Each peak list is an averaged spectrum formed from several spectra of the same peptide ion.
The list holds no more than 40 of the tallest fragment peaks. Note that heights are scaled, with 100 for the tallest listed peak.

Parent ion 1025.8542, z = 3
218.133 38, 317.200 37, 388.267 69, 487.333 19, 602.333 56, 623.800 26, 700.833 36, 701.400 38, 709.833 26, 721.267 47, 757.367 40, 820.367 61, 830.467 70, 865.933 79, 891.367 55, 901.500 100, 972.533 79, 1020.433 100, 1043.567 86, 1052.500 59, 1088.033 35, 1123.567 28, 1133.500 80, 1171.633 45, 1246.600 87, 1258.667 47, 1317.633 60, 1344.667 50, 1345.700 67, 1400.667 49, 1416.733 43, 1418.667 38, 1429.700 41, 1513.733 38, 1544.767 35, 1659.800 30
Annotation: 388.267 (y_4), 487.333 (y_5), 602.333 (y_6), 623.800 (b_11++), 700.833 (b_13-H2O++), 701.400 (y_7), 709.833 (b_13++), 721.267 (b_6), 757.367 (b_14-H2O++), 820.367 (b_7), 830.467 (y_8), 865.933 (b_16++), 891.367 (b_8), 901.500 (y_9), 972.533 (y_10), 1020.433 (b_9), 1043.567 (y_11), 1052.500 (b_20++), 1088.033 (b_21++), 1123.567 (b_22++), 1133.500 (b_10), 1171.633 (y_12), 1246.600 (b_11), 1258.667 (y_13), 1317.633 (b_12), 1344.667 (b_26++), 1345.700 (y_14), 1400.667 (b_13-H2O), 1416.733 (y_15), 1418.667 (b_13), 1429.700 (b_28++), 1513.733 (b_14-H2O), 1544.767 (y_16), 1659.800 (b_15)
Candidate: Q(pyro)VHDEEVAELLATLQASSQAAAEVDVAVAK
Est. probability: 99%
Modifications: cyclisation to pyroglutamate on Q1
Formula: C132H215N35O49
Calculated monoisotopic mass: 3074.5408 Da
Intensity explained: 96%
Bond coverage: 22 of 29
From protein: Alpha-internexin (Ina, P23565)

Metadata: Material from Rattus norvegicus was analysed. Fragment ions were generated by CID.